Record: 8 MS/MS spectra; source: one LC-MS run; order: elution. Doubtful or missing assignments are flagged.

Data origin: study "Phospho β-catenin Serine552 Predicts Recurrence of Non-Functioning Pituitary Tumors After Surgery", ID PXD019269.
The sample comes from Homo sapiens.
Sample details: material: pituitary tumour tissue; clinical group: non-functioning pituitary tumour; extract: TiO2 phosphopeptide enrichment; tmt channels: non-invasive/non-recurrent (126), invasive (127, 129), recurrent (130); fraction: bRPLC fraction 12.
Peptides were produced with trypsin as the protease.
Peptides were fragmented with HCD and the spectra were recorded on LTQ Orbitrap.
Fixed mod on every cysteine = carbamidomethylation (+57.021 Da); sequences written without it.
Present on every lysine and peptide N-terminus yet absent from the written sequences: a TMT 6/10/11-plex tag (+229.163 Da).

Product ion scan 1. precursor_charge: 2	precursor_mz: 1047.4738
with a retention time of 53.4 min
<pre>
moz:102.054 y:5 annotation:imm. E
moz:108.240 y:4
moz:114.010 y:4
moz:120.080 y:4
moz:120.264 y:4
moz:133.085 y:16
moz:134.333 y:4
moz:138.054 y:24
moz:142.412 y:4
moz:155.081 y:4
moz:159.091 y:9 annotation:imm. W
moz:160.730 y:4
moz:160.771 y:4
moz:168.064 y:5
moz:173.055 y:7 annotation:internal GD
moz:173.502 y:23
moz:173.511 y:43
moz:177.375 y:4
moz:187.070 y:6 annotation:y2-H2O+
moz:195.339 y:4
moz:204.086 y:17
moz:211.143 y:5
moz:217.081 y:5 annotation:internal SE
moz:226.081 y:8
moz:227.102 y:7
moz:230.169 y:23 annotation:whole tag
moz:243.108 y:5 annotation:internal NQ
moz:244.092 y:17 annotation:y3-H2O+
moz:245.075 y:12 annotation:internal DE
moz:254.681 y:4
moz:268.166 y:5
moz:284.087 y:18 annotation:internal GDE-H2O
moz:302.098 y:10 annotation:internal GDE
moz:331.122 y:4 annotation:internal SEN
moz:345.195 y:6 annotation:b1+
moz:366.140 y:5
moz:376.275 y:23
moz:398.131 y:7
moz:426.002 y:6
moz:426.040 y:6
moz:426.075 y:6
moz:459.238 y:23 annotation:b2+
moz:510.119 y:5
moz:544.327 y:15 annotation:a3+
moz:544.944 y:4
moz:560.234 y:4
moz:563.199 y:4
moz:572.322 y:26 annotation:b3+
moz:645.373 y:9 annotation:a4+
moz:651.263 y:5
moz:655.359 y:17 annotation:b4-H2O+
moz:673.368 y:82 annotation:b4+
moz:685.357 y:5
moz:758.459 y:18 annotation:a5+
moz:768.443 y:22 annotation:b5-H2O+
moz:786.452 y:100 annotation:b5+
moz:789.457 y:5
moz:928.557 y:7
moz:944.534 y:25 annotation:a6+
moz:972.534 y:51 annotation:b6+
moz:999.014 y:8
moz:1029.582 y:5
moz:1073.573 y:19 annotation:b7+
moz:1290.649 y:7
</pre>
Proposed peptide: DNLTLWTSENQGDEGDA - high
Molecular formula: C84[13C]4H133N22[15N]O36; Theoretical neutral mass: 2092.9388 Da

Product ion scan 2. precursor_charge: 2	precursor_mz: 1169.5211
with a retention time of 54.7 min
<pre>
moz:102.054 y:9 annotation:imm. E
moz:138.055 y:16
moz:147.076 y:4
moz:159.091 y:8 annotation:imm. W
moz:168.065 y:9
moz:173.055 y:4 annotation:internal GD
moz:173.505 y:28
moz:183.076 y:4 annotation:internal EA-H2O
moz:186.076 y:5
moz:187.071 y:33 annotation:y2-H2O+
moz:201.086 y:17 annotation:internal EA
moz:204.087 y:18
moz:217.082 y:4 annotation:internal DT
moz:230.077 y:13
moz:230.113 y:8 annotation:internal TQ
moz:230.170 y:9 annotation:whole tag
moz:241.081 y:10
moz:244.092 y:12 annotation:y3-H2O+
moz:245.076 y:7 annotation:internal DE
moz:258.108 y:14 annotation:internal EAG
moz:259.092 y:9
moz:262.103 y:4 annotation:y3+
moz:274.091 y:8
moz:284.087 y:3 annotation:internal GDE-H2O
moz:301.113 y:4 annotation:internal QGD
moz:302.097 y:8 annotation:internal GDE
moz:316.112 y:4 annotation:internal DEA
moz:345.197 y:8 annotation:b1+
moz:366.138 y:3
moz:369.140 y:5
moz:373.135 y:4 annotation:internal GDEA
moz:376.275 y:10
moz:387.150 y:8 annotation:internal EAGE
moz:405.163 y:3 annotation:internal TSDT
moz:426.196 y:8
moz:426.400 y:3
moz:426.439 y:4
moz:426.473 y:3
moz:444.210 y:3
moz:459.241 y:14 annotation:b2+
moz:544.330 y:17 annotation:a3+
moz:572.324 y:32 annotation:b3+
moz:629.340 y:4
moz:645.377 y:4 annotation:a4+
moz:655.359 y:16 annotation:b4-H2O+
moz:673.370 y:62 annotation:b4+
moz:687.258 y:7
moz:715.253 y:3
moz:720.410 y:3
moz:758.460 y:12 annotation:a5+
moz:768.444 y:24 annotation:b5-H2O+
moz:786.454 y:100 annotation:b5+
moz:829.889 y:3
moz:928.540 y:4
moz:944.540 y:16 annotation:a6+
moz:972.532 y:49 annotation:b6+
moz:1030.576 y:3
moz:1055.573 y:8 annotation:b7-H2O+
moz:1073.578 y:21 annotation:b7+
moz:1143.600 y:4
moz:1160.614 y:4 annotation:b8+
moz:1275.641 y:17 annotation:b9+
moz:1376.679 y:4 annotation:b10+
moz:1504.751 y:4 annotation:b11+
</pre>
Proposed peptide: DNLTLWTSDTQGDEAEAGEG - fairly high
Molecular formula: C94[13C]4H149N24[15N]O41; Theoretical neutral mass: 2337.0447 Da

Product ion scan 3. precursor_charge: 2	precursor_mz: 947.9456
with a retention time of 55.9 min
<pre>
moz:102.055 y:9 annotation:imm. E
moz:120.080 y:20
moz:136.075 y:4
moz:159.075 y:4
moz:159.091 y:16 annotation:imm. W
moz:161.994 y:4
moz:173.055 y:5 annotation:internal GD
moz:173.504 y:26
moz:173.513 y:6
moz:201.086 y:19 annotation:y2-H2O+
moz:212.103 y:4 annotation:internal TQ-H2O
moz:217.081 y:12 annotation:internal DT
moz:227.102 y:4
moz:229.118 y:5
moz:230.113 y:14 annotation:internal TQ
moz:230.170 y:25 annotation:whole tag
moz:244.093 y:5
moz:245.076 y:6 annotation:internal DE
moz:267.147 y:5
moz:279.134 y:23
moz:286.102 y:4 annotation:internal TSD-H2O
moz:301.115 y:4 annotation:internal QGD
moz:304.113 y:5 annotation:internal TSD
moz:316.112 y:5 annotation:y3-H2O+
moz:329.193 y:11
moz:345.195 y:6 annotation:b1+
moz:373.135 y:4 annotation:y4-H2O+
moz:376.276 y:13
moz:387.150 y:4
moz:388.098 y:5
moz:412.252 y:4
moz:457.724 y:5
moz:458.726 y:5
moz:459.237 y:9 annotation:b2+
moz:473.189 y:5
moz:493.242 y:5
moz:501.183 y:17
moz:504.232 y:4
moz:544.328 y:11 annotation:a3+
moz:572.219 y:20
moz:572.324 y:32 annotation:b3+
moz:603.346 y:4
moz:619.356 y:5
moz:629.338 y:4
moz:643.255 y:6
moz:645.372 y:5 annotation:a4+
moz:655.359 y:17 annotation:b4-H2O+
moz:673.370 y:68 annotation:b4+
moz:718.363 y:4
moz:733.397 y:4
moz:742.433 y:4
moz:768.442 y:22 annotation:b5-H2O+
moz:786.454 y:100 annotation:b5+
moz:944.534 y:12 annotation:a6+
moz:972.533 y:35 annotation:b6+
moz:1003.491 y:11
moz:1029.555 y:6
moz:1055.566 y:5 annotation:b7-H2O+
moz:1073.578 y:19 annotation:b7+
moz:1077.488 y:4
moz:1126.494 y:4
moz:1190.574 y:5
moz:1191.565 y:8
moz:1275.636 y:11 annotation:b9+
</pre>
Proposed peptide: DNLTLWTSDTQGDEA - high
Molecular formula: C77[13C]4H124N19[15N]O32; Theoretical neutral mass: 1893.8795 Da

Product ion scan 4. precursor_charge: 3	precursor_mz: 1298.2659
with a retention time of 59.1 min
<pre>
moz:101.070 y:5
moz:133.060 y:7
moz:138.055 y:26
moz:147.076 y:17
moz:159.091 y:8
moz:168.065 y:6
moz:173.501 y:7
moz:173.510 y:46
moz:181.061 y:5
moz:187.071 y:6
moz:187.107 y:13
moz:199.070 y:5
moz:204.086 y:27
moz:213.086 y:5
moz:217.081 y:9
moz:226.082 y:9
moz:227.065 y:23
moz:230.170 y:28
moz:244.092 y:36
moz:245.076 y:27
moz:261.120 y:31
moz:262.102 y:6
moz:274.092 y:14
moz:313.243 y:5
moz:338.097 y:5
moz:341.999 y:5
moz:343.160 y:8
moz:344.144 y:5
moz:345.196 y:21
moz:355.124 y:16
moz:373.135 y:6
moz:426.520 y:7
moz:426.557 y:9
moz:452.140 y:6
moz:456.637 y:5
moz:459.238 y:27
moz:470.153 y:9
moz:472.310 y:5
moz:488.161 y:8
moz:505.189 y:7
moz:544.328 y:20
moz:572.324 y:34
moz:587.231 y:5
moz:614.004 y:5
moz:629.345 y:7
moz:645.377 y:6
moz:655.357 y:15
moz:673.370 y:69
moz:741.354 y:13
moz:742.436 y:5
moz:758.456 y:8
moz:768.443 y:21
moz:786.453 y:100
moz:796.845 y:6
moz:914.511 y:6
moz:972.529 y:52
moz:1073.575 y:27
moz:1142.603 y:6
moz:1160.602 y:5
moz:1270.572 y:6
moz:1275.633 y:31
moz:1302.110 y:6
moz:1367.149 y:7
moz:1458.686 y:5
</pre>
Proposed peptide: not identified

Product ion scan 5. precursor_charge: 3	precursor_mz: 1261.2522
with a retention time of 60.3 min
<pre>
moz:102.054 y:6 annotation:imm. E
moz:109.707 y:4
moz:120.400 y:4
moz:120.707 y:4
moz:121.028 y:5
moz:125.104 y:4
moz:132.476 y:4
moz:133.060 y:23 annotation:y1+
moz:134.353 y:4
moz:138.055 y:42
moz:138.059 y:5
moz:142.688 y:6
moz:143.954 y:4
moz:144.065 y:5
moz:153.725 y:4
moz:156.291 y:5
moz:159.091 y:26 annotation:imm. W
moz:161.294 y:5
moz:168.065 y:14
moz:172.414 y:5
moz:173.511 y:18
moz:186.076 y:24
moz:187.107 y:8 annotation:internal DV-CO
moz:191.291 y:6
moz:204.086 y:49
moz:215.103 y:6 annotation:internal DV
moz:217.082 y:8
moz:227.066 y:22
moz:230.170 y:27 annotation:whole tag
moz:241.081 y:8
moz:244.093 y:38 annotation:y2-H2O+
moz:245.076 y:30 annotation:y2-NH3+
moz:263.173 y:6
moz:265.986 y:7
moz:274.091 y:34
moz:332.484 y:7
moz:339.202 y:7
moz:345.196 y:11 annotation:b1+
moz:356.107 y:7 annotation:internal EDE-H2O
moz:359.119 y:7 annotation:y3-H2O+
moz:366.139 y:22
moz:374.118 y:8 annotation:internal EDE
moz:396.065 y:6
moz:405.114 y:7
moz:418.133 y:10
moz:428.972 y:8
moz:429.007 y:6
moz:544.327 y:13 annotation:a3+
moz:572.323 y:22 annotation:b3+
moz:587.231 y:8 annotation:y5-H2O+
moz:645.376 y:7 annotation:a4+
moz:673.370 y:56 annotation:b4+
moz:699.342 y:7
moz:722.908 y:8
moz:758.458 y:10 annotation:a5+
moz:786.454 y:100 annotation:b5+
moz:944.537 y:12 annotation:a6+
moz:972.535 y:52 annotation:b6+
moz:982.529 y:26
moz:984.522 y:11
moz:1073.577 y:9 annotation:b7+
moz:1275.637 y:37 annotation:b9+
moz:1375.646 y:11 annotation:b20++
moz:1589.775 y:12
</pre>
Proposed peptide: DNLTLWTSDMQGDGEEQNKEALQDVEDEN - fairly high
Molecular formula: C151[13C]8H247N39[15N]2O63S; Theoretical neutral mass: 3780.7314 Da

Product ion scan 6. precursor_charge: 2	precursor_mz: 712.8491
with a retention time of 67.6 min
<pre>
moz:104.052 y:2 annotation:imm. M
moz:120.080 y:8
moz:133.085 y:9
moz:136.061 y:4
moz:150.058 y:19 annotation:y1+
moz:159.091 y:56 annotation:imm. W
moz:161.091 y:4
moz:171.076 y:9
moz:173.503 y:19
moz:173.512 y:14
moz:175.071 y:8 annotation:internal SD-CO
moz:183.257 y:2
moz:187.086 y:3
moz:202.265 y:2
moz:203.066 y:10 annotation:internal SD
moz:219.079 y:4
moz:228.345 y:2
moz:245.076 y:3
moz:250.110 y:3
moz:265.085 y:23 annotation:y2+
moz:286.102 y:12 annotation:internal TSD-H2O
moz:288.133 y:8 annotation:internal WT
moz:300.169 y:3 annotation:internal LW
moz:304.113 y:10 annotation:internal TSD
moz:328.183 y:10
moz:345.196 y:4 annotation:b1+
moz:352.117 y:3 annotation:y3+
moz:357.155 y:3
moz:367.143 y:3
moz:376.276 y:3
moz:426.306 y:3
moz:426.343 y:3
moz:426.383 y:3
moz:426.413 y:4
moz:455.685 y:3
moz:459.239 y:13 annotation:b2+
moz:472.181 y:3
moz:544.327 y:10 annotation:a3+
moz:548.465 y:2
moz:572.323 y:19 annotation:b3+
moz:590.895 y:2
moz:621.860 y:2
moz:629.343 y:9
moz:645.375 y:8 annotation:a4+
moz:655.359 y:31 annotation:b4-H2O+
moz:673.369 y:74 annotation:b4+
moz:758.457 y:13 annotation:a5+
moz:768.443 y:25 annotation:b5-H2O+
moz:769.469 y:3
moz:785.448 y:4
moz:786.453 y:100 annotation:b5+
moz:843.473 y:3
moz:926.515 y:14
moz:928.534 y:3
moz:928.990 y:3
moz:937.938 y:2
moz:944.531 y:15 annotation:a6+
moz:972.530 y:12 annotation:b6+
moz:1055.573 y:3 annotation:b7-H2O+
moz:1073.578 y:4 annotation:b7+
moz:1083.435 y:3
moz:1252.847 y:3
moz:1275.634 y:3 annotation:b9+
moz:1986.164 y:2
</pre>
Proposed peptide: DNLTLWTSDM - high
Molecular formula: C59[13C]4H98N13[15N]O21S; Theoretical neutral mass: 1423.6856 Da

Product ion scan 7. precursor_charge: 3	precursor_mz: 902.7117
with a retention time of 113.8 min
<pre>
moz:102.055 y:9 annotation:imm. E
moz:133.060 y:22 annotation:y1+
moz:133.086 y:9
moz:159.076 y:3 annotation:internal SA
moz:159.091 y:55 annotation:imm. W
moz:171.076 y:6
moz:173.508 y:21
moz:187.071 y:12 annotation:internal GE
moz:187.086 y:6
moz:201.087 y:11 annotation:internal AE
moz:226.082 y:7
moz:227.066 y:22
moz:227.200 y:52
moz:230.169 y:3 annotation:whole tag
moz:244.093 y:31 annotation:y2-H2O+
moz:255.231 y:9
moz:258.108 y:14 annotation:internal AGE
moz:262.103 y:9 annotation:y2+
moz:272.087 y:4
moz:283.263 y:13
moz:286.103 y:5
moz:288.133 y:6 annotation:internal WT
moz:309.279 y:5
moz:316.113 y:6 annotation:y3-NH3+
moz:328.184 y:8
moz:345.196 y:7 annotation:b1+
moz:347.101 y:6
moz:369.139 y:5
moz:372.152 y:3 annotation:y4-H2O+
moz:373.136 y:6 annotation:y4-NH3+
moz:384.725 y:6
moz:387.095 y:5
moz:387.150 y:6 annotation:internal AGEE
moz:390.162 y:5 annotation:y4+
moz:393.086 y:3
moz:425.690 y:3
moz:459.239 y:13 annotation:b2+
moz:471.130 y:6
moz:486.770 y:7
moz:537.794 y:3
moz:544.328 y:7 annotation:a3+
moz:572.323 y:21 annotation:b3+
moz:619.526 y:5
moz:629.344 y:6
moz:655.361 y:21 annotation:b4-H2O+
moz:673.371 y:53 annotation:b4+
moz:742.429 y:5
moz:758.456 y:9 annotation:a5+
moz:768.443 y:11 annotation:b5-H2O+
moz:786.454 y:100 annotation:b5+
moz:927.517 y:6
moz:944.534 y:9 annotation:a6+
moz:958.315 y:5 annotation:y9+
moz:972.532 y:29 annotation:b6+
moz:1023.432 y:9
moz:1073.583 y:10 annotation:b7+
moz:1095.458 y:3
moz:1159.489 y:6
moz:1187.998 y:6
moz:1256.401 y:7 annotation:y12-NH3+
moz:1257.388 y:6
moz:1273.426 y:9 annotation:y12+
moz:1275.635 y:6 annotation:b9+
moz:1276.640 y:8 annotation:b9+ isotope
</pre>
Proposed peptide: DNLTLWTSDSAGEECDAAEGAEN with a sodium ion in place of a proton (+21.982 Da) (unlocalised) - fairly high

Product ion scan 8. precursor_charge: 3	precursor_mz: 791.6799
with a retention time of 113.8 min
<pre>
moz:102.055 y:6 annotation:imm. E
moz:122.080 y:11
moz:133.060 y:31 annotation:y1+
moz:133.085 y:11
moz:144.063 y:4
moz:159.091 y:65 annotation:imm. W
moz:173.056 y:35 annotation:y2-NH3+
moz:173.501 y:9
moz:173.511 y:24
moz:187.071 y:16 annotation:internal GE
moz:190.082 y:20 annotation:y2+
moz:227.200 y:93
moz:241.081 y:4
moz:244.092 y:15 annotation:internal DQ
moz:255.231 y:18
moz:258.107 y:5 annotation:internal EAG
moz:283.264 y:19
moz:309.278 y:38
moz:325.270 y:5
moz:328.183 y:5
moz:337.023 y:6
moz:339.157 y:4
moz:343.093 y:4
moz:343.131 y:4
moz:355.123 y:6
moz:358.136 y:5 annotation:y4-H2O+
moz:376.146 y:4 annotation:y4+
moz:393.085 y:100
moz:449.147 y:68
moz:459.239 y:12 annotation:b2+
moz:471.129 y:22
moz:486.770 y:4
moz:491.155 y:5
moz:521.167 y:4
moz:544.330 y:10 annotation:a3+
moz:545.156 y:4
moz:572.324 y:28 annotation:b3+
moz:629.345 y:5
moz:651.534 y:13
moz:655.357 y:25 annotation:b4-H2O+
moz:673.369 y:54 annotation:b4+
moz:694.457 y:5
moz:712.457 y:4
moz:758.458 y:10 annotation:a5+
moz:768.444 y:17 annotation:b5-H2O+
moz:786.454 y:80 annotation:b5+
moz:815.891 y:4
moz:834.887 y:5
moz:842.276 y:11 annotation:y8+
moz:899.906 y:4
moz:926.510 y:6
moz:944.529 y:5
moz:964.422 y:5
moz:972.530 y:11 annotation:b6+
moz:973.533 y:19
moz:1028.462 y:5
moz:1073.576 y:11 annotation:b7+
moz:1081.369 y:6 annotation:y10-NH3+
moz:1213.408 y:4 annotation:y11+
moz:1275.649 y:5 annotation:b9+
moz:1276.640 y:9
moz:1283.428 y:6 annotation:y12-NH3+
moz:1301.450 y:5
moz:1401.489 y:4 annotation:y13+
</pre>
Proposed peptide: DNLTLWTSDQQDEEAGEGN plus a sodium ion in place of a proton (+21.982 Da), site not determined - fairly high